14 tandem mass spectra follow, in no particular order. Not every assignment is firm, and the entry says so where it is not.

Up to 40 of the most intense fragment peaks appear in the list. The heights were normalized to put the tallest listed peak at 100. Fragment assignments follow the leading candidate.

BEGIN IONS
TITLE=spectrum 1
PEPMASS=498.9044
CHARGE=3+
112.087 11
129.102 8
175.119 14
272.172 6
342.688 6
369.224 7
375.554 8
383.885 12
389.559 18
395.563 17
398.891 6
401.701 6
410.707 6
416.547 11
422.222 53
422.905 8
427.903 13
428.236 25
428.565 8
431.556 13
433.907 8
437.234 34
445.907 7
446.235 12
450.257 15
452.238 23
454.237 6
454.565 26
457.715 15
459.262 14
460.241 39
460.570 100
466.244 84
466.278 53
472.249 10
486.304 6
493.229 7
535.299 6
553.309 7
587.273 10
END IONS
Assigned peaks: parent-98^3 (466.24), y9^3 (422.22), y4 (466.28), y1 (175.12), imm(R-17) (112.09), y3 (369.22), parent-17^3 (493.23), y5-98 (535.30), y2 (272.17)
Proposed sequence: DDYRRRS(+79.97)PPPR, probability 0.80; alternatively DDY(+79.97)RRRSPPPR, probability 0.15
These differ only in where the modification sits.
From protein: Serine/arginine-rich splicing factor 3 (SRSF3, P84103)

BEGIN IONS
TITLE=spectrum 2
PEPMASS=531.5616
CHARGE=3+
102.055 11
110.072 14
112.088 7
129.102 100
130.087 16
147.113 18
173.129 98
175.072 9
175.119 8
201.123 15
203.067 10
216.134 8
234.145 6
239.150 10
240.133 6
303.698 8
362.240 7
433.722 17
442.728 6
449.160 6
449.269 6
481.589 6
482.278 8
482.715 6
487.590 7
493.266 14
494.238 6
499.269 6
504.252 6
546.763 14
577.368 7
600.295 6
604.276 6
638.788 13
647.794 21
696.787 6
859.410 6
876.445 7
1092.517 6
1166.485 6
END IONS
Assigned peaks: y1-18 (129.10), a2 (173.13), y12-98^2 (647.79), y1 (147.11), y1-17 (130.09), b2 (201.12), y10-18^2 (546.76), imm(E) (102.06), internal-DS (203.07), internal-DS-28 (175.07), internal-SK (216.13), y5 (577.37), y8-18 (876.45), y3 (362.24), y10-18 (1092.52), y11-18^2 (604.28), y12^2 (696.79)
Proposed sequence: SLS(+79.97)DSESDDSKSKK, probability 0.85
Elemental formula: C59H102N17O32P

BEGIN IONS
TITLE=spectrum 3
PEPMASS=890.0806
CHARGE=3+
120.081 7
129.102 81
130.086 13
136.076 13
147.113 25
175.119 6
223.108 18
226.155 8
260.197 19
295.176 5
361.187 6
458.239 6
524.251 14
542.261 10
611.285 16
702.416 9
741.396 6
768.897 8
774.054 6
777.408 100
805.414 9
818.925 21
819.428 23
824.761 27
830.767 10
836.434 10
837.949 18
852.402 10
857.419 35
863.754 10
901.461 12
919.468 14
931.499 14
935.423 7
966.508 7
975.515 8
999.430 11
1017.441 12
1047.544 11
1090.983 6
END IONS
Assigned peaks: none made
Proposed sequence: not identified

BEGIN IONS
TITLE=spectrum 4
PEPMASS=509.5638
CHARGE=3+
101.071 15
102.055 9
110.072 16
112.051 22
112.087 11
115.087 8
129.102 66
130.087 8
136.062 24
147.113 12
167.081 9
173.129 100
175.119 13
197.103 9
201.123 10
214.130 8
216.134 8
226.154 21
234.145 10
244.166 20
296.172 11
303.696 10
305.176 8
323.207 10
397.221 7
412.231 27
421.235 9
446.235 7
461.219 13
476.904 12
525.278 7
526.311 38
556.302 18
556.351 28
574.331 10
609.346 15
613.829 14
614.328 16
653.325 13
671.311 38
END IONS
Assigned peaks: y1-18 (129.10), b5 (526.31), y2-18 (226.15), y2 (244.17), imm(Q) (101.07), b6-98 (609.35), parent-98^3 (476.90), y1 (147.11), imm(R-17) (112.09), b2-17 (197.10), b2 (214.13), y1-17 (130.09), b6-98^2 (305.18)
Proposed sequence: GRPSKT(+79.97)PS(+79.97)PSQPK, probability 0.85; alternatively GRPS(+79.97)KTPS(+79.97)PSQPK, probability 0.10; alternatively GRPSKT(+79.97)PSPS(+79.97)QPK, probability 0.05
These differ only in where the modification sits.
Elemental formula: C58H101N19O25P2 | From protein: Sister chromatid cohesion protein PDS5 homolog B (PDS5B, Q9NTI5)

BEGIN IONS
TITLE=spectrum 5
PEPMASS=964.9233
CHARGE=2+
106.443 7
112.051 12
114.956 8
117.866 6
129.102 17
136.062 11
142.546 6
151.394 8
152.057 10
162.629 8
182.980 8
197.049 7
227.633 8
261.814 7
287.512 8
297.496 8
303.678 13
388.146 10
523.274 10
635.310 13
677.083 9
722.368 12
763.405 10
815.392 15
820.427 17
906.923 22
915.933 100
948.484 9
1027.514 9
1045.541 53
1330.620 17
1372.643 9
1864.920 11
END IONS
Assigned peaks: none made
Proposed sequence: unassigned

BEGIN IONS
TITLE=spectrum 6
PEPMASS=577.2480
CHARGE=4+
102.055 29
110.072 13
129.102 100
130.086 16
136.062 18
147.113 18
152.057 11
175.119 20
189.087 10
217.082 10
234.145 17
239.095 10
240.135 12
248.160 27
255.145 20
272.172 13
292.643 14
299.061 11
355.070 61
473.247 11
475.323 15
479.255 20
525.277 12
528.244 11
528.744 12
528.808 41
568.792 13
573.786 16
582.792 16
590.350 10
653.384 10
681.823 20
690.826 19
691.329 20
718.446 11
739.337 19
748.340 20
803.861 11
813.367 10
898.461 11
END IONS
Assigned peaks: y1-18 (129.10), imm(E) (102.06), y2 (248.16), b3-18 (255.15), y12-98^2 (681.82), y13-98^2 (739.34), y1 (147.11), y10-18^2 (573.79), y1-17 (130.09), y10^2 (582.79), y4 (475.32), b6-18^2 (292.64), y9^2 (525.28), y6 (718.45), y14-98^2 (803.86), y8-17^2 (473.25), y5 (590.35)
Proposed sequence: SGKNSQEDS(+79.97)EDSEDKDVKTK, probability 0.35; alternatively S(+79.97)GKNSQEDSEDSEDKDVKTK, probability 0.30; alternatively SGKNS(+79.97)QEDSEDSEDKDVKTK, probability 0.25; alternatively SGKNSQEDSEDS(+79.97)EDKDVKTK, probability 0.05
These differ only in where the modification sits.
From protein: Nuclear ubiquitous casein and cyclin-dependent kinase substrate 1 (NUCKS1, Q9H1E3)

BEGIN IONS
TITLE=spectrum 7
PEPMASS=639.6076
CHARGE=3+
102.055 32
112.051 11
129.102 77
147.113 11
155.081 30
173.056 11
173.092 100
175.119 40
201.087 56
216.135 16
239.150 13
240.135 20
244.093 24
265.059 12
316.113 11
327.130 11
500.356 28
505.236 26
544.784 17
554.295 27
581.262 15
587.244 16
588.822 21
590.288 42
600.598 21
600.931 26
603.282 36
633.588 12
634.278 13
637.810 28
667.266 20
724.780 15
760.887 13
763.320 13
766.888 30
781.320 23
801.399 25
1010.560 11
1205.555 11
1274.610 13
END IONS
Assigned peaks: none made
Proposed sequence: unidentified

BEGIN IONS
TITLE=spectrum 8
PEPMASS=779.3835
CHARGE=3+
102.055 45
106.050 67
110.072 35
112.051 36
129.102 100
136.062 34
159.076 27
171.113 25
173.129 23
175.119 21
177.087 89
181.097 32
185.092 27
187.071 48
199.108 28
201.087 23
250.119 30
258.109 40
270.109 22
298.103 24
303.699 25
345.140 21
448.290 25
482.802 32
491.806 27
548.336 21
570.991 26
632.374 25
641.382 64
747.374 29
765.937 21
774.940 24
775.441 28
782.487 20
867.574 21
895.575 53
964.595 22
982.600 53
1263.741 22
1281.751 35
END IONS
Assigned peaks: none made
Proposed sequence: not identified

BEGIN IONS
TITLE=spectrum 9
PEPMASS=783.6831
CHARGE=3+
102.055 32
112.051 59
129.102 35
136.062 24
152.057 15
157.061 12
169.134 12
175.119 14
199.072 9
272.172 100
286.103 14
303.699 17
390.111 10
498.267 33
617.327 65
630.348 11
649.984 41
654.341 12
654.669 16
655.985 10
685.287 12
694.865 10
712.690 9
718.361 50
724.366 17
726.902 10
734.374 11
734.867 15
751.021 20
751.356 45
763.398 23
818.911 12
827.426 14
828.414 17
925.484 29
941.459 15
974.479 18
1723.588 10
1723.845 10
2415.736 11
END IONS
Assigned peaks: none made
Proposed sequence: unidentified

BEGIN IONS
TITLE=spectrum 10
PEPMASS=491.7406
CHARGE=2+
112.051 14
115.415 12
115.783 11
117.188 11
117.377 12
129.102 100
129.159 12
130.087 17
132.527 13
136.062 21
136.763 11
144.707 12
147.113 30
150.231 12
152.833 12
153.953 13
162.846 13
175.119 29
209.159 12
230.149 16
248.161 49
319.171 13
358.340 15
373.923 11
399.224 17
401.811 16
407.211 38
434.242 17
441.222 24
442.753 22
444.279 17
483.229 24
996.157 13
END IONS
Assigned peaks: none made
Proposed sequence: none found

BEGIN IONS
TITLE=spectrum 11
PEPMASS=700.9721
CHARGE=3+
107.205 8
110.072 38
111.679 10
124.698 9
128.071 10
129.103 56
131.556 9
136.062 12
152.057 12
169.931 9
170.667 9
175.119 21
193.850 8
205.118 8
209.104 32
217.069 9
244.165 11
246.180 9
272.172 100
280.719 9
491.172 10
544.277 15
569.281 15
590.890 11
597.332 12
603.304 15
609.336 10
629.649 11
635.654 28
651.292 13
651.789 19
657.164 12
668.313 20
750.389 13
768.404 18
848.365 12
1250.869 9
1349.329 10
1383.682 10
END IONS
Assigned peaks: none made
Proposed sequence: no reliable match

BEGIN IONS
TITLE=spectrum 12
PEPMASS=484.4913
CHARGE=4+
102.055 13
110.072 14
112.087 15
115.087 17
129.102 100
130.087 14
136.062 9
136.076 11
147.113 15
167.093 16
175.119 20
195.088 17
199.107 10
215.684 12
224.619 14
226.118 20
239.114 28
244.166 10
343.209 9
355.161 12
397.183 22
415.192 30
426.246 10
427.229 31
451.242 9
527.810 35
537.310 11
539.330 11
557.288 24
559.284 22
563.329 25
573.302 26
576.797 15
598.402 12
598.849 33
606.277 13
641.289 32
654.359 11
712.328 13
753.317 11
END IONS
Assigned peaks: none made
Proposed sequence: unassigned

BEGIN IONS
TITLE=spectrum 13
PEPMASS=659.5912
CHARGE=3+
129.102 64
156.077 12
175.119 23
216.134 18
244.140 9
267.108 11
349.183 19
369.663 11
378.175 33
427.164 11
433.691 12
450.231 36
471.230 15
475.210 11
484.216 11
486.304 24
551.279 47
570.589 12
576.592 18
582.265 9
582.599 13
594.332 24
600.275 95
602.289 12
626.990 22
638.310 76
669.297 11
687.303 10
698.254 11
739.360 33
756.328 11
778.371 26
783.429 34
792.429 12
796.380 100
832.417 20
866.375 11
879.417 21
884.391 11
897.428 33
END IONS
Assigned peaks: y8 (796.38), b6-98 (600.28), y6 (638.31), y5 (551.28), y4 (450.23), y9 (897.43), y7 (739.36), y8-18 (778.37), y1 (175.12), y9-18 (879.42), y3 (349.18), b5-98 (471.23), b6 (698.25), b7-98 (687.30), b2 (244.14)
Proposed sequence: SRTGS(+79.97)ESS(+79.97)QTGTSTTSSR, probability 0.40; alternatively SRT(+79.97)GSESS(+79.97)QTGTSTTSSR, probability 0.40
These differ only in where the modification sits.

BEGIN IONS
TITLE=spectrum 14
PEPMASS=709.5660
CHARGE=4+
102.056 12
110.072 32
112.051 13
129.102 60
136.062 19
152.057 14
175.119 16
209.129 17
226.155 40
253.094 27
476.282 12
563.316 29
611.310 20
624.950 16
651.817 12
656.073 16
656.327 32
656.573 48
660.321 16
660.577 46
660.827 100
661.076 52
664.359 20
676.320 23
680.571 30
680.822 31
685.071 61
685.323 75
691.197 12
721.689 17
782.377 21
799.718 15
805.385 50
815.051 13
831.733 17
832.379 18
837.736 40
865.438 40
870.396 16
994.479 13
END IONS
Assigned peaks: none made
Proposed sequence: none found

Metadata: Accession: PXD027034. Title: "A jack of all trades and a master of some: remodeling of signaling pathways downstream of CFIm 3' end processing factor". Organism of origin: Homo sapiens. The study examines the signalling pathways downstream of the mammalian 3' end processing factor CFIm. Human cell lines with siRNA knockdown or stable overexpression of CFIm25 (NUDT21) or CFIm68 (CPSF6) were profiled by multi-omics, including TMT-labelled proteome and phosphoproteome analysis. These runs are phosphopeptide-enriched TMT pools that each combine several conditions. Acquired on Q Exactive HF.